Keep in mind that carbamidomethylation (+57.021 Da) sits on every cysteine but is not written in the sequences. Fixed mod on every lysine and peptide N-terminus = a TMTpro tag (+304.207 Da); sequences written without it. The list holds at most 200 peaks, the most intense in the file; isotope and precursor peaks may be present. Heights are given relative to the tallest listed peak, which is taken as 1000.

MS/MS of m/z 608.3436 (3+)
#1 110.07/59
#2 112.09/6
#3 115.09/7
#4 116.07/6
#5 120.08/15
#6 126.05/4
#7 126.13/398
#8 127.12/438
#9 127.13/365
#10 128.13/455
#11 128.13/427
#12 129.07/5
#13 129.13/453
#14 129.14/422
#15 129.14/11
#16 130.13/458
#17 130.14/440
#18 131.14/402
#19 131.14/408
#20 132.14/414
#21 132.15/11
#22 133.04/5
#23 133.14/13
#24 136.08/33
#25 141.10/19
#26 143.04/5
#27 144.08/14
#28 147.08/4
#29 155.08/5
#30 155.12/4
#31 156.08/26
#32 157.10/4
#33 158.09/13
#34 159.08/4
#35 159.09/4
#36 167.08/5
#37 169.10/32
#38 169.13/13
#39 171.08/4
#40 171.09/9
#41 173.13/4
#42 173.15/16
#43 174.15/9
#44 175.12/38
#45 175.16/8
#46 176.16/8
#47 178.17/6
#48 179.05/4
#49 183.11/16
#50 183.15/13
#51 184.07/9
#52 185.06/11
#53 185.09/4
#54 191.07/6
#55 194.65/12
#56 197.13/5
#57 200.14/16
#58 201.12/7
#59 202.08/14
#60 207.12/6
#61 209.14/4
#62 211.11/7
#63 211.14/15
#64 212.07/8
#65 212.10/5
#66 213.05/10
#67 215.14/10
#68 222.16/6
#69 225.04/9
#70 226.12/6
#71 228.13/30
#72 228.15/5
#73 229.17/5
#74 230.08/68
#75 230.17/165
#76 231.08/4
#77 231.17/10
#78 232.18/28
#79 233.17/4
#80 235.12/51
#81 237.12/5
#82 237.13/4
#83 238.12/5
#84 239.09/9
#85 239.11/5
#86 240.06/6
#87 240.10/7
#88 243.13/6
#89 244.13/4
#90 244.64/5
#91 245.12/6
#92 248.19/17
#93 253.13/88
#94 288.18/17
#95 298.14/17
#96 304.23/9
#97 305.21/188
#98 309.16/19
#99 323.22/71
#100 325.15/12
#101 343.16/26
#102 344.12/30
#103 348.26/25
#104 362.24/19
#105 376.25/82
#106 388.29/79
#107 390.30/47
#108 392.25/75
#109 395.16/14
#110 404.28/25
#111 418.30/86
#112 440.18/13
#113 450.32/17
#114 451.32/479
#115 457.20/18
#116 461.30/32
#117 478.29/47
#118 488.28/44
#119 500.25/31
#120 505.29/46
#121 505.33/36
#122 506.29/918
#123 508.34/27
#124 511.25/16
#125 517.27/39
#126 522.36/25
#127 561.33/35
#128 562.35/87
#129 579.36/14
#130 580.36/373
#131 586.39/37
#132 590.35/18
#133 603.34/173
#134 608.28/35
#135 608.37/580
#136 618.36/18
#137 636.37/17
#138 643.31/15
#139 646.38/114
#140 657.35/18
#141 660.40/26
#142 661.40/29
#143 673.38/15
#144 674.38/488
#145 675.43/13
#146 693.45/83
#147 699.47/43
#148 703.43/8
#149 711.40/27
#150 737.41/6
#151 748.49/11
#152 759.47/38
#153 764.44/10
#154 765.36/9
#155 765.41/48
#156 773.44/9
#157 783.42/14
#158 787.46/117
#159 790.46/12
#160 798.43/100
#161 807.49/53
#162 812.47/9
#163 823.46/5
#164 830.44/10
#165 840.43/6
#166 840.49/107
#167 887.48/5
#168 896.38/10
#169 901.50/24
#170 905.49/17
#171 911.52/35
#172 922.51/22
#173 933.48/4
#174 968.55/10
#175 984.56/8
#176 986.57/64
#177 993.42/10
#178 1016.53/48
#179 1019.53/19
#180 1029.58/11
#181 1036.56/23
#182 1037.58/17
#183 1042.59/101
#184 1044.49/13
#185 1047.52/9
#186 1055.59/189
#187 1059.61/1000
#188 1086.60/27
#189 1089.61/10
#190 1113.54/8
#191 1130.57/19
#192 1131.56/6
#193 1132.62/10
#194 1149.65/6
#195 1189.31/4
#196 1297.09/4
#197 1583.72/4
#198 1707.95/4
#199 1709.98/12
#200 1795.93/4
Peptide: SNPALNDNLEK [very high]
Modified residues: only the fixed ones
Error: +0.4 ppm
Share of listed intensity explained: 66%
Bonds covered: 10 of 10
Protein: Chloride intracellular channel protein 1 (Clic1, Q9Z1Q5)
Position in protein: 121-131
Organism: Mus musculus
Neutral mass: 1822.009 Da
Specificity: one end was not made by the enzyme
Order not shown by the fragments: none
Peak labels:
506.29,b2
674.38,b4
451.32,y1
130.13,reporter
128.13,reporter
129.13,reporter
130.14,reporter
127.12,reporter
128.13,reporter
129.14,reporter
132.14,reporter
131.14,reporter
131.14,reporter
126.13,reporter
580.36,y2
127.13,reporter
305.21,intact tag
603.34,b3
787.46,b5
646.38,a4
562.35,y2-18
693.45,y3
392.25,b1
230.08,ND internal
807.49,y4
1016.53,b7
478.29,a2
488.28,b2-18
759.47,a5
169.10,PA internal
228.13,LN internal
344.12,NDN internal
343.16,LND internal
901.50,b6
1036.56,y6
922.51,y5
1019.53,y6-17
141.10,PA-28 internal
1130.57,b8
457.20,LNDN internal
657.35,b4-17
905.49,y5-17
200.14,LN-28 internal
511.25,PALND internal
202.08,ND-28 internal
133.14,reporter
675.43,y3-18
790.46,y4-17
132.15,reporter
129.14,reporter
215.14,LE-28 internal
1132.62,y7-17
1113.54,b8-17
1149.65,y7
243.13,LE internal
212.10,NP internal
231.08,ND internal M+1

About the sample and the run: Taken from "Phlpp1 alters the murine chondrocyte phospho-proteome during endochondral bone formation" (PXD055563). Sampled organism(s): Mus musculus. Proteolysis: trypsin. Spectrometer: Orbitrap Fusion Lumos.